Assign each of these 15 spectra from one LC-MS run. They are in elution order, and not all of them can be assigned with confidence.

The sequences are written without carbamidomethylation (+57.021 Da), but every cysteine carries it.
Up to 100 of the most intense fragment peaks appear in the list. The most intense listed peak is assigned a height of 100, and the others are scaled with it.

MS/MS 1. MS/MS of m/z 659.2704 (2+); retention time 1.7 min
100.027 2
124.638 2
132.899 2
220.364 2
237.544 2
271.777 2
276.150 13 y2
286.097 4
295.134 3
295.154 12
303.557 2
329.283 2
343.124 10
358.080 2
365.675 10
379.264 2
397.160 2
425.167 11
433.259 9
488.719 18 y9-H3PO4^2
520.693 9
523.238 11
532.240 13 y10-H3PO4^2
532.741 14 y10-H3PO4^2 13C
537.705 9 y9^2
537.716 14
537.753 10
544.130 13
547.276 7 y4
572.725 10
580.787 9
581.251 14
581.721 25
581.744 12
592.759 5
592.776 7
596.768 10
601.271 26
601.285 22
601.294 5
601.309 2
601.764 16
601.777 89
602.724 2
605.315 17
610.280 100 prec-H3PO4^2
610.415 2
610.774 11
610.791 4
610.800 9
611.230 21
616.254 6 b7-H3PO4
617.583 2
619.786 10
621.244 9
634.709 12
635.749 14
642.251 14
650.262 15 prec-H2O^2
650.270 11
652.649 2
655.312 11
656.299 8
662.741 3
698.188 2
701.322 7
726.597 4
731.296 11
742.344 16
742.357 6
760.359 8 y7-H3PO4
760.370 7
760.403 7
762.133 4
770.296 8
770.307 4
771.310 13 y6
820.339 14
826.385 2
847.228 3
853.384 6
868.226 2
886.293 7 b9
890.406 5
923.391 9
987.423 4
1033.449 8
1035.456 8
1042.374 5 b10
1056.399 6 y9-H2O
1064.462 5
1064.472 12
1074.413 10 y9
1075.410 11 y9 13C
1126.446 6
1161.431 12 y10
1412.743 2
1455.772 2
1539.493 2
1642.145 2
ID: GVSSESS(+79.97)GDREK
Probability correct: 55%
Lower-ranked matches: GVSSES(+79.97)SGDREK, probability 40%
Localization is not certain.

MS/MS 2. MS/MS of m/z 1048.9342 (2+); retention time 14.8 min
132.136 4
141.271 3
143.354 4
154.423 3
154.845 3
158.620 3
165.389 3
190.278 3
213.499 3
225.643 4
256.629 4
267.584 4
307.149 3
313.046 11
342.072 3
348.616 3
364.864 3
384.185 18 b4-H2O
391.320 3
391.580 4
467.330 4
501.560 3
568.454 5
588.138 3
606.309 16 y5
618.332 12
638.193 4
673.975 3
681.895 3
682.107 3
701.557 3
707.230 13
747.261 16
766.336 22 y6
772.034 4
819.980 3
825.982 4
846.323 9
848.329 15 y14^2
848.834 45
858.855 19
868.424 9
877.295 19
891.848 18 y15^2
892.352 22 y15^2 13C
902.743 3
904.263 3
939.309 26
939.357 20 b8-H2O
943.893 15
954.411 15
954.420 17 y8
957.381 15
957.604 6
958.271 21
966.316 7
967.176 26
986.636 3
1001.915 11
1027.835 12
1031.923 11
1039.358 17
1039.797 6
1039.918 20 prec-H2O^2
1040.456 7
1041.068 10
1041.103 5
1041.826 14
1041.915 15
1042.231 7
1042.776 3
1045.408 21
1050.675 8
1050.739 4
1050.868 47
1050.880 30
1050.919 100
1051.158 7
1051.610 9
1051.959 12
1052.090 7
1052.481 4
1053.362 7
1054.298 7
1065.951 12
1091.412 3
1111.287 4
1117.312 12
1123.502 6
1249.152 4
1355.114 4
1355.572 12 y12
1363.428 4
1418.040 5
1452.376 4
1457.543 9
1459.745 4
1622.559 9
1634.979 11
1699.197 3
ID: QVSSPY(+79.97)SQGESTCETQTK
Probability correct: 85%

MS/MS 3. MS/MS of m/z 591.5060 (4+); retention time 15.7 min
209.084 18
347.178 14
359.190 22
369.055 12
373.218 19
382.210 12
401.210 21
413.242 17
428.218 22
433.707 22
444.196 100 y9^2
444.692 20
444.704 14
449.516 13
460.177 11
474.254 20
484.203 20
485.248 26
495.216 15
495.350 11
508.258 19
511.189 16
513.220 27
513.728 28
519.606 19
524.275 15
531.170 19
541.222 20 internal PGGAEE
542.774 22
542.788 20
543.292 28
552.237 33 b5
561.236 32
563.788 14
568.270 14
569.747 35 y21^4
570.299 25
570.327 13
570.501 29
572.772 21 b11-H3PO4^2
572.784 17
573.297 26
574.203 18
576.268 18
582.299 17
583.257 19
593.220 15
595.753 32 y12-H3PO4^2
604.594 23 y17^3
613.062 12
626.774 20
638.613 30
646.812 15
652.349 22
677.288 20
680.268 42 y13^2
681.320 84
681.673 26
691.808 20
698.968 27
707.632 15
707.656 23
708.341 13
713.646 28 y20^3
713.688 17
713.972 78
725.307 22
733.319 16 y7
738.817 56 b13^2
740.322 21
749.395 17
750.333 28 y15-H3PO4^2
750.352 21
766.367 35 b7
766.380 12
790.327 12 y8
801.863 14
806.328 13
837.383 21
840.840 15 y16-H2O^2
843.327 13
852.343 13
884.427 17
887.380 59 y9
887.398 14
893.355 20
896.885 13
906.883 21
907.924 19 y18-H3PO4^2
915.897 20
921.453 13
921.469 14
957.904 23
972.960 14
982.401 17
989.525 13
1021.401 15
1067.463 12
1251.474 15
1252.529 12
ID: SHPETLTHTAS(+79.97)PHPGGAEEGDR
Probability correct: 85%
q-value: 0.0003

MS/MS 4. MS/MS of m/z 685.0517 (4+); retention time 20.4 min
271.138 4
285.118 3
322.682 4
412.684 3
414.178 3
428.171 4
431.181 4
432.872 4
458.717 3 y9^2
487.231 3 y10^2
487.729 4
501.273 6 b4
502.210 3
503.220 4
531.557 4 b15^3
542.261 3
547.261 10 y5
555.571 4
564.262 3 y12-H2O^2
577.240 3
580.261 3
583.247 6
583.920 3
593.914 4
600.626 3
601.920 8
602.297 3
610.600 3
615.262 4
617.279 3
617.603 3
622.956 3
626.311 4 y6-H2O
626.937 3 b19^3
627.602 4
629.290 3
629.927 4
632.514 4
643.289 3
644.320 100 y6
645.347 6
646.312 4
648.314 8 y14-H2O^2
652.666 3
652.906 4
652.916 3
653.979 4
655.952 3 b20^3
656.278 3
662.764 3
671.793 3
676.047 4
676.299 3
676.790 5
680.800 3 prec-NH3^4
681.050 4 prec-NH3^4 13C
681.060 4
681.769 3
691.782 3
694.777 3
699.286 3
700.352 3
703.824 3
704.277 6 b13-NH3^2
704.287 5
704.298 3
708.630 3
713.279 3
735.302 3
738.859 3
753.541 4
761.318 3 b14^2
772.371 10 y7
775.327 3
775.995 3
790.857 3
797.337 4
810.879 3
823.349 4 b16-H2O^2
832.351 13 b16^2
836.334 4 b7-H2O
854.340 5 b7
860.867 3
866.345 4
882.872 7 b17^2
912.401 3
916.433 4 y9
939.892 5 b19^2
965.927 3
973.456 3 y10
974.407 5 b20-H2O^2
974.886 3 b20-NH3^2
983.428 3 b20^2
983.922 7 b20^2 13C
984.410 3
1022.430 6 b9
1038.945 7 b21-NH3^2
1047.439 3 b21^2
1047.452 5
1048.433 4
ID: RKSEDGT(+79.97)PAEDGTPAATGGSQPPSMGR
Probability correct: 65%
Lower-ranked matches: RKS(+79.97)EDGTPAEDGTPAATGGSQPPSMGR, probability 20%
Localization is not certain.

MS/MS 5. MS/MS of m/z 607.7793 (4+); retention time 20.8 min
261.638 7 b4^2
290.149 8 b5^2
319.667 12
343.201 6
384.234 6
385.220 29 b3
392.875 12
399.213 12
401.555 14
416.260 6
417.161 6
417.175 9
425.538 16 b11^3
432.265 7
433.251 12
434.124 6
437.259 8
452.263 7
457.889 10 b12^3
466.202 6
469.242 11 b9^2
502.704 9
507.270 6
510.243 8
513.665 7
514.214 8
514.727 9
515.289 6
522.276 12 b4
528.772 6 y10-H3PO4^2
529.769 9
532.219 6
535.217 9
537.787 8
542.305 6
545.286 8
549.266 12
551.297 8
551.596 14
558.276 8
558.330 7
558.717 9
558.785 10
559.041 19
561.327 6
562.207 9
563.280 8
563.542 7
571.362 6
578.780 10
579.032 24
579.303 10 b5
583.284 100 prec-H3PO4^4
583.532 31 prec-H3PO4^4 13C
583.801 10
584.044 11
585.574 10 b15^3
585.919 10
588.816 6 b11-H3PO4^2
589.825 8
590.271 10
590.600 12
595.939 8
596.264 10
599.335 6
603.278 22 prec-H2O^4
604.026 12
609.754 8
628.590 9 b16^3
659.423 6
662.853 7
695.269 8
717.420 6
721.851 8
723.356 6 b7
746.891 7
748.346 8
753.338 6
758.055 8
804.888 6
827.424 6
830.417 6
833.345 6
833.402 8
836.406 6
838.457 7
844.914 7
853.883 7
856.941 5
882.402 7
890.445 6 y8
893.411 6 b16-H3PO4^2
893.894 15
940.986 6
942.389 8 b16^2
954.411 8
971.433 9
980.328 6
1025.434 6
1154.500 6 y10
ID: RVEHGSGLTRT(+79.97)PS(+79.97)SEEISPTK
Probability correct: 55%
Lower-ranked matches: RVEHGSGLT(+79.97)RTPS(+79.97)SEEISPTK, probability 10%; RVEHGSGLTRT(+79.97)PSS(+79.97)EEISPTK, probability 5%; RVEHGSGLTRT(+79.97)PSSEEIS(+79.97)PTK, probability 5%
Localization is not certain.

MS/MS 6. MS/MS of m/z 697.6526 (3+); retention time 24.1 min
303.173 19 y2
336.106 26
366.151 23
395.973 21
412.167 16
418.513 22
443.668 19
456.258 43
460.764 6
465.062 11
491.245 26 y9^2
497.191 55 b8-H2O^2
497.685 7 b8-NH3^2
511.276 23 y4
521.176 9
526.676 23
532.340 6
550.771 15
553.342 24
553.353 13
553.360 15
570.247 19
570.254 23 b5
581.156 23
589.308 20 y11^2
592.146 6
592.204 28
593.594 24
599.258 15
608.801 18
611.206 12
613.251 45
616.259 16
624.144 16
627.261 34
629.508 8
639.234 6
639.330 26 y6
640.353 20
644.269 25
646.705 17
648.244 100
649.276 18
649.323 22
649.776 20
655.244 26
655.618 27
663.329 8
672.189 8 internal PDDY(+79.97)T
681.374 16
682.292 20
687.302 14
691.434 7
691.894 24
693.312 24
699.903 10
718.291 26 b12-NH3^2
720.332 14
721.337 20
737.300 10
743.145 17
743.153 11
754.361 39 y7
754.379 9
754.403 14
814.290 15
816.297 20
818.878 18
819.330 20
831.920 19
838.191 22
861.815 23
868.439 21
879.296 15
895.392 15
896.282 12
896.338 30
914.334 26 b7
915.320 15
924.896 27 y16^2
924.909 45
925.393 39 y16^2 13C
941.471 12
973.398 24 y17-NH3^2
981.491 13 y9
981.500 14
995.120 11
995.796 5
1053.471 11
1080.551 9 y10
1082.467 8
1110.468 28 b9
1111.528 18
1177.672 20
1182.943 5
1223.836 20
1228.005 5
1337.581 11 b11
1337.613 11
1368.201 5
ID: KNPDDY(+79.97)TPVNIDGAHAQR
Probability correct: 98%
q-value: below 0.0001

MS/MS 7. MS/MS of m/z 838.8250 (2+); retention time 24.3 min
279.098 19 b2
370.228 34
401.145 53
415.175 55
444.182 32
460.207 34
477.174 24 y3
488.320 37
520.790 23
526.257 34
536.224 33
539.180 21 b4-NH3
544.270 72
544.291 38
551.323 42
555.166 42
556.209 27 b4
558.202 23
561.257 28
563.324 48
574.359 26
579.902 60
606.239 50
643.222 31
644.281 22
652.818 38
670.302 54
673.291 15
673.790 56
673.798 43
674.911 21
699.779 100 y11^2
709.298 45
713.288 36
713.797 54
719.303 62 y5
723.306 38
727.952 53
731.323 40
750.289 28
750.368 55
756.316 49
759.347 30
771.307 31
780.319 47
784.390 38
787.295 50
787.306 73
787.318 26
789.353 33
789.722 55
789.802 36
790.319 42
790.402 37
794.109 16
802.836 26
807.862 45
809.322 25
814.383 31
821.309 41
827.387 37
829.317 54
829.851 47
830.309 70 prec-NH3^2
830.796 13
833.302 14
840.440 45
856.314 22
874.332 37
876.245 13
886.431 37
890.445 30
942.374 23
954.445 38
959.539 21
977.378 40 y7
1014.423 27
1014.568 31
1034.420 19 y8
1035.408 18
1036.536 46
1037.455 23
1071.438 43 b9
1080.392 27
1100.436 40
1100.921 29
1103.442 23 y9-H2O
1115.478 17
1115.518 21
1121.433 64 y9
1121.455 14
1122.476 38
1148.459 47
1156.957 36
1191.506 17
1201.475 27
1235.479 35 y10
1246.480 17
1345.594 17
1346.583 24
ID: YDYNSGEELESY(+79.97)K
Probability correct: 85%
Lower-ranked matches: YDYNSGEELES(+79.97)YK, probability 10%
Localization is not certain.

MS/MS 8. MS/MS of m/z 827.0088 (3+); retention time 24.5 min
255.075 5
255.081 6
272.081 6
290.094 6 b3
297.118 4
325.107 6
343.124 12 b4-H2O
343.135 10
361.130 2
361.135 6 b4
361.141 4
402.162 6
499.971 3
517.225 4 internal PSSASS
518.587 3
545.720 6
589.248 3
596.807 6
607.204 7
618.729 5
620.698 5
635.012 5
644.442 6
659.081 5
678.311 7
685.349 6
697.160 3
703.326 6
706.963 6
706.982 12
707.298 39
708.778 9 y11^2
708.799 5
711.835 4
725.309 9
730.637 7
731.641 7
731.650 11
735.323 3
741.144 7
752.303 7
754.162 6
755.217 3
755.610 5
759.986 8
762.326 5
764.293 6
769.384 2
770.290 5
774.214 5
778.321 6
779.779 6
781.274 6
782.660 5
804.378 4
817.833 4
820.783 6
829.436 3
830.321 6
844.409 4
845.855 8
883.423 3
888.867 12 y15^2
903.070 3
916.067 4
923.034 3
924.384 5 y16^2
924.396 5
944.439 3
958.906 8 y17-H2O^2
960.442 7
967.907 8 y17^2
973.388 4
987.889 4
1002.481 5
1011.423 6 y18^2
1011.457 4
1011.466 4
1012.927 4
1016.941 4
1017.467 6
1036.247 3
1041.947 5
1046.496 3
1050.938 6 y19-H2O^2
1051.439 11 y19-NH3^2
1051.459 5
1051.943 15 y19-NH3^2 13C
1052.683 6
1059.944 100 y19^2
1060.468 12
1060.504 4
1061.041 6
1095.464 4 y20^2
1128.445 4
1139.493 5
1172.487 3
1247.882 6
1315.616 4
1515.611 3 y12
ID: DSSAPSSASSSVTDLY(+79.97)CTPHSSR
Probability correct: 80%

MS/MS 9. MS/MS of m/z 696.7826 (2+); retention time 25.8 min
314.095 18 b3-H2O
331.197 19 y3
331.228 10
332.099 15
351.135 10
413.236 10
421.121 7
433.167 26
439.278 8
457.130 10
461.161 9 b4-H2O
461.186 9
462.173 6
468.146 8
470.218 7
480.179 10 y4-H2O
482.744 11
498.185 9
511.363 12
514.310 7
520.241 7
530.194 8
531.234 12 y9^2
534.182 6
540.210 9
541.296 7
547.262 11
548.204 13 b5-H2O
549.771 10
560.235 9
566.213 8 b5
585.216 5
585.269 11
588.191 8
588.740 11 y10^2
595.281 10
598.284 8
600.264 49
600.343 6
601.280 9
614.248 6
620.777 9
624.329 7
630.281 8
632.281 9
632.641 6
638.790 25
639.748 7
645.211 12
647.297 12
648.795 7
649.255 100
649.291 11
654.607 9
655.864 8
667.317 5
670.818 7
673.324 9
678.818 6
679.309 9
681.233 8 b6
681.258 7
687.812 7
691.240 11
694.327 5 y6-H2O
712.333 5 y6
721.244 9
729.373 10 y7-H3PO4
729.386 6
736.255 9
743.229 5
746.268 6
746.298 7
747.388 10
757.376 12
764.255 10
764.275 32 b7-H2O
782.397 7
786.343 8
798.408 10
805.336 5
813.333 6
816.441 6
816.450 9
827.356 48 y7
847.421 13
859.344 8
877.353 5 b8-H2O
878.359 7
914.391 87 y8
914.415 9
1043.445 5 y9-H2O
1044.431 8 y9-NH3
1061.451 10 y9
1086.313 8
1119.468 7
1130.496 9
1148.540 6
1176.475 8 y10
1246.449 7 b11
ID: ESDFSDTLS(+79.97)PSK
Probability correct: 95%

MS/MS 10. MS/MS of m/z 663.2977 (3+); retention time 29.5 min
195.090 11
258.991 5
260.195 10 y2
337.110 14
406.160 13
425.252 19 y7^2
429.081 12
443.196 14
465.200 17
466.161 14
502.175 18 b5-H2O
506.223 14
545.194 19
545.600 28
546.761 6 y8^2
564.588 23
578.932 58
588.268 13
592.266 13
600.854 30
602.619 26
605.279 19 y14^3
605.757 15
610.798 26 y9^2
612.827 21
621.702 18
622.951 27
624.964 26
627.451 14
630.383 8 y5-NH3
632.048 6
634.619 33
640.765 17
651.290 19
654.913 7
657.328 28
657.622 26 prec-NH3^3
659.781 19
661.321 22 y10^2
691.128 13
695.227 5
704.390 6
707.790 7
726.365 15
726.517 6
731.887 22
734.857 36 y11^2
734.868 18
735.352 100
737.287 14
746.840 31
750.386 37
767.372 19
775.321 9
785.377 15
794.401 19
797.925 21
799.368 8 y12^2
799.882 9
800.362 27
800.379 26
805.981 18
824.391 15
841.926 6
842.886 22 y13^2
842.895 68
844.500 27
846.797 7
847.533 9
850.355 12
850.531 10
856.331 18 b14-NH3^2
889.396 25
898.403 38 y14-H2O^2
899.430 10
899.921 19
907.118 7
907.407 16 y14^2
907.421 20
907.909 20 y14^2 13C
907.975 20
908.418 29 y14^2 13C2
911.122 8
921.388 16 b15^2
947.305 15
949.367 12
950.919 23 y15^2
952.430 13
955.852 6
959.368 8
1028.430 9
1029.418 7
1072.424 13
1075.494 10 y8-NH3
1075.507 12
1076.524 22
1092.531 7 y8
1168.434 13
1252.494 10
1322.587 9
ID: SSESEFTQY(+79.97)TTHHILK
Probability correct: 99%
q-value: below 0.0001

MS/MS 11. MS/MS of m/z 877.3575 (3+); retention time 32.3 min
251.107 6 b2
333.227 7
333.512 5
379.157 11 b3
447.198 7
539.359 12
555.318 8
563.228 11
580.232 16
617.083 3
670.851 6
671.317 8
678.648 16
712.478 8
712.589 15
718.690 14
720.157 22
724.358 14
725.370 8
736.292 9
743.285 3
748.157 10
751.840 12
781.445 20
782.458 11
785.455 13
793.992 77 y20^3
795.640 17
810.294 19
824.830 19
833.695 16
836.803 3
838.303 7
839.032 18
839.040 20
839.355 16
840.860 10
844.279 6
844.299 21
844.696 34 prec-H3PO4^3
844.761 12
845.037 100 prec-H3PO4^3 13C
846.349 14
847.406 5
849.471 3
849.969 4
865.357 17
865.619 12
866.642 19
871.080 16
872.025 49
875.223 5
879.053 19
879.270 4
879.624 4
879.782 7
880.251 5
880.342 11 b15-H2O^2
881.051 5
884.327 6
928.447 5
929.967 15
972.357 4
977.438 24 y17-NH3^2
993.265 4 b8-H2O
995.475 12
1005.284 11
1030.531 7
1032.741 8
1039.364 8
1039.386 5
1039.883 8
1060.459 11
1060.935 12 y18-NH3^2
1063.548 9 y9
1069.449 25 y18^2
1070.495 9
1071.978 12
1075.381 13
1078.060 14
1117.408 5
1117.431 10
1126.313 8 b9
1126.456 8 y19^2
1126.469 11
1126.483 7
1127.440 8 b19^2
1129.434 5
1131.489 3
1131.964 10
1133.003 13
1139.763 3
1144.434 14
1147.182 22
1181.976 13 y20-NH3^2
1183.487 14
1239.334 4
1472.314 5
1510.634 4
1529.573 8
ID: SYQNS(+79.97)PS(+79.97)SDDGIRPLPEYSTEK
Probability correct: 15%
Lower-ranked matches: SYQNSPS(+79.97)SDDGIRPLPEY(+79.97)STEK, probability 15%; SYQNS(+79.97)PSSDDGIRPLPEY(+79.97)STEK, probability 10%; SYQNSPS(+79.97)S(+79.97)DDGIRPLPEYSTEK, probability 10%
Localization is not certain.

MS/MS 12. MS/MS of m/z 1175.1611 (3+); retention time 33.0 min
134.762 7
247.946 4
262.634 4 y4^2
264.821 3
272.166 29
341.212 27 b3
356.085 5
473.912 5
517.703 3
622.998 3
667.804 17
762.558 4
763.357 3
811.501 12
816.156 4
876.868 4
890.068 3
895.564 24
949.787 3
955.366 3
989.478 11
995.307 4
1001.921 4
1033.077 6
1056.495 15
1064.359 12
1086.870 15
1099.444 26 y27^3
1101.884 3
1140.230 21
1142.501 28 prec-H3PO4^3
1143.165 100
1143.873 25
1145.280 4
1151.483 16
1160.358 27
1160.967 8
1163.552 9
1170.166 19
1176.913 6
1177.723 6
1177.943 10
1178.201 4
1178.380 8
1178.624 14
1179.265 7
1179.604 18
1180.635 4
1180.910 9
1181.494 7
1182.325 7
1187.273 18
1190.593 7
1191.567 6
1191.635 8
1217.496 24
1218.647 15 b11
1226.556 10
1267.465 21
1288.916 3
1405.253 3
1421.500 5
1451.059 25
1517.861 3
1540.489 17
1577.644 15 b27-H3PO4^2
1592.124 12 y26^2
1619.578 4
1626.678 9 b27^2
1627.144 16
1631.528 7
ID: VQIPVSRPDPEPVSDNEEDS(+79.97)Y(+79.97)DEEIHDPR
Probability correct: 25%
Lower-ranked matches: VQIPVSRPDPEPVS(+79.97)DNEEDSY(+79.97)DEEIHDPR, probability 25%; VQIPVSRPDPEPVS(+79.97)DNEEDS(+79.97)YDEEIHDPR, probability 5%
Localization is not certain.

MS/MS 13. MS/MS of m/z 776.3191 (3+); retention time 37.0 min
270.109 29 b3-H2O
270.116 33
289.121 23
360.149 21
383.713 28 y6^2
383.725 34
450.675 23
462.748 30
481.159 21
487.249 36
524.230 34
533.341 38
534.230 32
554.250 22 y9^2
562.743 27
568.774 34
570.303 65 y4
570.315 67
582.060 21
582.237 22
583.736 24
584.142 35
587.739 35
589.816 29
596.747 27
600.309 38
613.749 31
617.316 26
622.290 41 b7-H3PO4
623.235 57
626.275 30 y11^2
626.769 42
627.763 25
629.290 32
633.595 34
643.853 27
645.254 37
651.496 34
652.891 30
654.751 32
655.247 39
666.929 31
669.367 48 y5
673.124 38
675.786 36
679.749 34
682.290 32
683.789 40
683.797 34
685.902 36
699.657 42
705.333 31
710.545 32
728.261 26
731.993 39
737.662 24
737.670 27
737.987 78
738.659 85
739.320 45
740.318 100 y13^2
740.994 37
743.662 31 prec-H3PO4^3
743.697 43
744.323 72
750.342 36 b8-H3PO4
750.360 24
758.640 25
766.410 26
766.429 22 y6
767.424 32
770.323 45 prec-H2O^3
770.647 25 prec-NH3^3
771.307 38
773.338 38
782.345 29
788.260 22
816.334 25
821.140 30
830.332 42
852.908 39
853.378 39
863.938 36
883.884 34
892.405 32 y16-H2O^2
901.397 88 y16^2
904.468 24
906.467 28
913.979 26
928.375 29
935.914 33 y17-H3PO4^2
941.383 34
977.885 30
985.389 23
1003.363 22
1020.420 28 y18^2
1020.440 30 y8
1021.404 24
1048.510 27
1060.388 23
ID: GTEAS(+79.97)PPQNNSGSSS(+79.97)PVFTFR
Probability correct: 50%
Lower-ranked matches: GTEAS(+79.97)PPQNNSGSS(+79.97)SPVFTFR, probability 20%; GTEASPPQNNS(+79.97)GSSS(+79.97)PVFTFR, probability 5%; GTEAS(+79.97)PPQNNSGS(+79.97)SSPVFTFR, probability 5%
Localization is not certain.

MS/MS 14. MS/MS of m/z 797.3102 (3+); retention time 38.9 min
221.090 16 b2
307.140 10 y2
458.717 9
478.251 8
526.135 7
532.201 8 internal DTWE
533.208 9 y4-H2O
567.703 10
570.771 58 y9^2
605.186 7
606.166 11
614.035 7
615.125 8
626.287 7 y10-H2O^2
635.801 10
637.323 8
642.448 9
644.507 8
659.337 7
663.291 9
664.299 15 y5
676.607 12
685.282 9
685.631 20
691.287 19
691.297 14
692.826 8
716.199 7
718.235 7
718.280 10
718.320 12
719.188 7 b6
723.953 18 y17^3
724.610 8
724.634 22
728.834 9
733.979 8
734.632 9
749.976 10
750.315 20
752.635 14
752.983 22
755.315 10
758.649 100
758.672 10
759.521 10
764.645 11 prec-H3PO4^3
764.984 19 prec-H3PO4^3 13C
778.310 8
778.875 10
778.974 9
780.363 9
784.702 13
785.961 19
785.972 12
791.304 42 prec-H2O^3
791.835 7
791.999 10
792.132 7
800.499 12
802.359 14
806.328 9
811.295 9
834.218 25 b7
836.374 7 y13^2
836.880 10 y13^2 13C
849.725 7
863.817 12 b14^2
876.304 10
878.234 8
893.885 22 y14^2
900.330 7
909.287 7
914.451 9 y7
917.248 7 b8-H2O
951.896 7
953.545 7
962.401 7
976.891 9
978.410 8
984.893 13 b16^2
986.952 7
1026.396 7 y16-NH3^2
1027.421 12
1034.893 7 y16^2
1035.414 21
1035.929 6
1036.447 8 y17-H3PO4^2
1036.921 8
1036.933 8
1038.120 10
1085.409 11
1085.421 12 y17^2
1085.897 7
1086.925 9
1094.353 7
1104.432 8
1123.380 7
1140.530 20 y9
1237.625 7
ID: GYTS(+79.97)DDDTWEPEIHLEDCK
Probability correct: 70%
Lower-ranked matches: GY(+79.97)TSDDDTWEPEIHLEDCK, probability 15%; GYT(+79.97)SDDDTWEPEIHLEDCK, probability 10%
Localization is not certain.

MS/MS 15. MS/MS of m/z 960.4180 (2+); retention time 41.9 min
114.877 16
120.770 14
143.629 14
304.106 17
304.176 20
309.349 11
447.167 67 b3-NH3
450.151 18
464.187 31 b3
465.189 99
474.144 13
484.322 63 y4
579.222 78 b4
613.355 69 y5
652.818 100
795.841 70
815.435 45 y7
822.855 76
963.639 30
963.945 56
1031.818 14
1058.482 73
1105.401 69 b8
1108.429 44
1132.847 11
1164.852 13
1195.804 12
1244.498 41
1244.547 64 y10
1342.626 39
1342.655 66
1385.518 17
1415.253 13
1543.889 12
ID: YNWDPSVY(+79.97)DSELPVR
Probability correct: 85%
Lower-ranked matches: YNWDPS(+79.97)VYDSELPVR, probability 5%
Localization is not certain.

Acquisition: The analysed material came from Homo sapiens. Conditions of this sample: strain: HEK293T; material: cell lysate; extract: TiO2 phosphopeptide enrichment. The digestion used trypsin.